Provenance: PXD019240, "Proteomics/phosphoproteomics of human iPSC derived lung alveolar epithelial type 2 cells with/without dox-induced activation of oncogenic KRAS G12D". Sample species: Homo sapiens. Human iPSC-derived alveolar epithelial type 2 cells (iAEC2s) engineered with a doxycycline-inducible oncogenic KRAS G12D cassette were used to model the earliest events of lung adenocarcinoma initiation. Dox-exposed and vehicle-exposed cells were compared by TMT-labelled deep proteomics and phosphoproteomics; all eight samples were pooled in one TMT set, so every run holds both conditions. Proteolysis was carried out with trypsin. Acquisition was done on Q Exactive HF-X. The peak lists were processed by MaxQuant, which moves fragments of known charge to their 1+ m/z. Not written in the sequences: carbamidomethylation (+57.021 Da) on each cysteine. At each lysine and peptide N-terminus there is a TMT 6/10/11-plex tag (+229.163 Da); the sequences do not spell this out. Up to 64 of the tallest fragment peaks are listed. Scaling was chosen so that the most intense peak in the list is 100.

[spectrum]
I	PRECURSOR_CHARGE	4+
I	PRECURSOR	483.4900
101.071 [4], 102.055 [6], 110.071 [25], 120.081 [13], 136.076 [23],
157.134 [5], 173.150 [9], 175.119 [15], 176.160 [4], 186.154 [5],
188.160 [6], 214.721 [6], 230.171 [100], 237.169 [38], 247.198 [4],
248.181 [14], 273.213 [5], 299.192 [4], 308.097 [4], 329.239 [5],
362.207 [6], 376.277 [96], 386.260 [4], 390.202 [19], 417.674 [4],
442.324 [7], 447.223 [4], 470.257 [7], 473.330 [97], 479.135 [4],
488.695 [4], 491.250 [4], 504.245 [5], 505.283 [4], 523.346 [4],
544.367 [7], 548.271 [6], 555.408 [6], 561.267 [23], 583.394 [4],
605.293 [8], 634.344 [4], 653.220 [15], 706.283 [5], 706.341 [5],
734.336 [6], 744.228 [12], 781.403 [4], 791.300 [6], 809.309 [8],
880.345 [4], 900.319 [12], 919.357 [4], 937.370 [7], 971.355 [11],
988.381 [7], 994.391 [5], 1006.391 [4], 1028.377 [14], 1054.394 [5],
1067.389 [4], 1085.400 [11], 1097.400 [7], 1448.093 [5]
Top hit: CVGGTAGCDSYTPK
How sure: 0.90
Modified residues: only the fixed ones
Chemical formula: C75[13C]8H133N19[15N]2O27S2
Calculated mass: 1929.9330 Da
Precursor error: -1.1 ppm
Organism: Homo sapiens
Residues the ladder does not order: V2-C8, D9-T12
Peak identities: immonium Y at 136.076; tag ion at 230.171; y2^2+ at 237.169; a1 at 362.207; y1 at 376.277; b1 at 390.202; y6^2+ at 470.257; y2 at 473.330; y9-H2O^2+ at 605.293